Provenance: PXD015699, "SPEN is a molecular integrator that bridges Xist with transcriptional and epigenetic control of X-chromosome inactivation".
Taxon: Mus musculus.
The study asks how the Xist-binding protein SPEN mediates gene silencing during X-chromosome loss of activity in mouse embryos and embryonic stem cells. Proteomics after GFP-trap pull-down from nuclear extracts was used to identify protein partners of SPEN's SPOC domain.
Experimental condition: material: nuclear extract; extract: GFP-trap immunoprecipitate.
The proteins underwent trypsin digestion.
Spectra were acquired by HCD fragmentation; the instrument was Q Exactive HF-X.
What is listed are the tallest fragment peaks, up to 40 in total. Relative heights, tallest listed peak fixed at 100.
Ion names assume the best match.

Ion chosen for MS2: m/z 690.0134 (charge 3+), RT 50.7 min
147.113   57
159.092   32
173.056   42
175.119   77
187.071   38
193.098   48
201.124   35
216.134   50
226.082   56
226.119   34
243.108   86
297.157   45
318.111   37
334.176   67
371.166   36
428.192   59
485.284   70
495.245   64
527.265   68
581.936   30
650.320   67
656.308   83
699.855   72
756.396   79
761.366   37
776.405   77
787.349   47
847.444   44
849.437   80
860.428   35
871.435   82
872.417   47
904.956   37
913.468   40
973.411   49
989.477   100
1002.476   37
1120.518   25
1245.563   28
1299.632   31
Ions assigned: 147.113 is y1+, 159.092 is imm W, 226.082 is b2-NH3+, 243.108 is b2+, 334.176 is int. AYV, 371.166 is b3+, 650.320 is y10++, 699.855 is y11++, 756.396 is y12++, 849.437 is y13++, 904.956 is y14-NH3++, 913.468 is y14++, 1299.632 is y10+
Sequence: NQQWLVYDQQREAYVK
Probability correct: 0.90
Not ruled out: none found
Modified residues: none | Chemical formula: C93H138N26O28 | Theoretical neutral mass: 2067.0174 Da | Error: +0.5 ppm | Bonds covered: 6 of 15 | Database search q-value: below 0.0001 | Source protein: Centrosomal protein of 55 kDa (Cep55, Q8BT07) | Location: 181-196 | Protein's organism: Mus musculus